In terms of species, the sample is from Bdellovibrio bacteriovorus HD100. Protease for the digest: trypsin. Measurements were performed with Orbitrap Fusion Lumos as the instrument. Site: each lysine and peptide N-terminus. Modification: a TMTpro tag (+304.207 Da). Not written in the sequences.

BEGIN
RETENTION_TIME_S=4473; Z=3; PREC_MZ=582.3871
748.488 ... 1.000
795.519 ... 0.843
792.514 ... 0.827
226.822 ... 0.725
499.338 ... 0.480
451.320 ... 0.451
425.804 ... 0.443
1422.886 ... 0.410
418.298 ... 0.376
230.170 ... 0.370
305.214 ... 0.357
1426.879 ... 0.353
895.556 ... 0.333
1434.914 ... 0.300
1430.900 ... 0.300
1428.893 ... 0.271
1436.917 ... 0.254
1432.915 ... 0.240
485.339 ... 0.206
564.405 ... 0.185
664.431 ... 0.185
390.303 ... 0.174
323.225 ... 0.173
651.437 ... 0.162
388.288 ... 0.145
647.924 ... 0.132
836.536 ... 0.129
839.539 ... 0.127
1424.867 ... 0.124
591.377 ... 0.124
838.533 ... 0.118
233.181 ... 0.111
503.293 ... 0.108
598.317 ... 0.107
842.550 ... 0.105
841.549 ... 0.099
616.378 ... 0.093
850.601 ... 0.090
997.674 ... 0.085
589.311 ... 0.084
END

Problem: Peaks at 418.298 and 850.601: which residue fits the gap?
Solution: The spacing of 432.303 matches lysine (K) with a TMTpro tag, whose residue mass is 432.302.

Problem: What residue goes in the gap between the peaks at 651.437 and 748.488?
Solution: For a gap of 97.051, the match is proline (P), with residue mass 97.053.

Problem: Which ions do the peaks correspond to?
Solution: 748.488 -> y(4), 499.338 -> b(3)^2, 451.320 -> y(1), 425.804 -> b(2)^2, 418.298 -> b(1), 305.214 -> tag ion, 895.556 -> y(5), 564.405 -> y(2), 664.431 -> y(6)^2, 390.303 -> a(1), 651.437 -> y(3), 647.924 -> b(6)^2, 591.377 -> b(5)^2, 850.601 -> b(2), 997.674 -> b(3)

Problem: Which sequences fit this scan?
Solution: LKFPSLK
Confidence: 99%

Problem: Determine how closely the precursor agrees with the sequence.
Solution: The m/z calculates to 582.3884, so the error is -2.2 ppm.

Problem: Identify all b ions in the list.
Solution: b1, b2, b3, b5 and b6.

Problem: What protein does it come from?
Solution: Protein BatD (batD, Q6MJI6), residues 253 to 259.